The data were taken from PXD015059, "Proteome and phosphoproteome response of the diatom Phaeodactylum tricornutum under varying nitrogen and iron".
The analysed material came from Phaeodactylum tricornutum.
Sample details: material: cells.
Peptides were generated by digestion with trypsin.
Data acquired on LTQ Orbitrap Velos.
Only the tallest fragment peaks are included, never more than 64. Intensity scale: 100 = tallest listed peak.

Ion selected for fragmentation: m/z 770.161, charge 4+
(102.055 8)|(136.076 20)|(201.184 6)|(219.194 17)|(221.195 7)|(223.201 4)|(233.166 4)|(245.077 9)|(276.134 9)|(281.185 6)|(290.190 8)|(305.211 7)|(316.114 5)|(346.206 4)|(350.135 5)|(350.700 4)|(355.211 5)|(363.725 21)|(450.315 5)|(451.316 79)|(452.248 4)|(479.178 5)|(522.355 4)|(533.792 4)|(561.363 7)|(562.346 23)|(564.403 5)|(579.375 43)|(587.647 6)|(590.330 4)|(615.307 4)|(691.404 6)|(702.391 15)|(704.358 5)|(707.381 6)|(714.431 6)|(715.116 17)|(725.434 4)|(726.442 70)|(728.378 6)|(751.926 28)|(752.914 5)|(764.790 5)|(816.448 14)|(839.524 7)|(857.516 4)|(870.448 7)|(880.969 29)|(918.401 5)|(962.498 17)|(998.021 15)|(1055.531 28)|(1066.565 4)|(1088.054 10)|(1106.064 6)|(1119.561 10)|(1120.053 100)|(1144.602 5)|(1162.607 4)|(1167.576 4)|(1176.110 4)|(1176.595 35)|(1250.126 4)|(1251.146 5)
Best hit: (+304.21)-M(+15.99)YIQDK(+304.21)VEEYADEIFQK(+304.21)
Match confidence: almost certain
Mods: an iTRAQ 8-plex tag on the N-terminus, oxidation on M1, an iTRAQ 8-plex tag on K6 and an iTRAQ 8-plex tag on K17
Monoisotopic mass: 3076.6195 Da
Precursor neutral mass: 3076.615 Da
Identified fragments:
y1: 451.316
y2: 579.375
y2^2+: 290.190
y3: 726.442
y3^2+: 363.725
y4: 839.524
b1: 452.248
b2: 615.307
b6^2+: 702.391
b7^2+: 751.926
b8^2+: 816.448
b9^2+: 880.969
b10^2+: 962.498
b11^2+: 998.021
b12^2+: 1055.531
b13^2+: 1120.053
b14^2+: 1176.595
b15^2+: 1250.126
y2-H2O: 561.363
y2-NH3: 562.346
y3-NH3^2+: 355.211
y6-NH3: 1066.565
y6-NH3^2+: 533.792
DE internal: 245.077
FQ internal: 276.134
ADE internal: 316.114
YAD internal: 350.135
EYAD internal: 479.178
imm(E): 102.055
imm(Y): 136.076
cleaved tag: 305.211